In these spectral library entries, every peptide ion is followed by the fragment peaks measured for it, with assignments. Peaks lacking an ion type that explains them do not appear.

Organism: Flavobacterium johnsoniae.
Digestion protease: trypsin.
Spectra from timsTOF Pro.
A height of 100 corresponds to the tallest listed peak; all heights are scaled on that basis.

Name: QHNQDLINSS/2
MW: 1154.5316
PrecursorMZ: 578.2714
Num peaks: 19
266.129 8 b2
290.101 14 y3-NH3
360.167 7 b6-NH3^2
380.168 8 b3
403.186 15 y4-NH3
471.225 10 internal-NQDL
508.238 14 b4
569.755 14 p-NH3^2
605.246 26 b5-H2O
606.234 55 b5-NH3
623.256 39 b5
708.341 14 a6
736.330 100 b6
821.429 9 a7
831.409 20 b7-H2O
832.401 77 b7-NH3
849.428 70 b7
946.440 19 b8-NH3
963.470 11 b8
Confidence: 0.99